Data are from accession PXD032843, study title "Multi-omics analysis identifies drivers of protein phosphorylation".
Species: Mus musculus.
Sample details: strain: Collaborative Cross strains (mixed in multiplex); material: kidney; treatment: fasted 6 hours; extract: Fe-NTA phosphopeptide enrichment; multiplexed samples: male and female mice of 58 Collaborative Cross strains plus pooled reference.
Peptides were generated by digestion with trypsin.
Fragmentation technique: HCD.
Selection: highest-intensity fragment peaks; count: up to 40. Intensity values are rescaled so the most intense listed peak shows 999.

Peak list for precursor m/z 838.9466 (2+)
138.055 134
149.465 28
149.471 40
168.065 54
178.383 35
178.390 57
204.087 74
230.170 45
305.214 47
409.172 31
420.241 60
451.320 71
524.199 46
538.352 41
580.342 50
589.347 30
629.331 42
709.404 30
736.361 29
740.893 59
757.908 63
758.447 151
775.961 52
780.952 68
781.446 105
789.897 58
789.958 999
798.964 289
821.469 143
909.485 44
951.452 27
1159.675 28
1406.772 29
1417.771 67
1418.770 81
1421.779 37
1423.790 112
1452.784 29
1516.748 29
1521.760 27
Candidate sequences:
* [+304.2071]-DLRS[+79.9663]PGESK[+304.2071] (confidence 99%)
Theoretical neutral mass: 1675.8791 Da
Precursor error: -0.3 ppm
Bonds covered: 4 of 8
Species: Mus musculus
Measured neutral mass: 1675.879 Da
Order taken from the database: L2-S4, P5-E7
Ion assignments: 789.958 -> precursor-H3PO4 2+; 758.447 -> b4-H3PO4; 821.469 -> y5; 451.320 -> y1; 420.241 -> b1; 580.342 -> y8-H3PO4 2+; 305.214 -> whole tag; 629.331 -> y8 2+; 538.352 -> y2; 1159.675 -> y8-H3PO4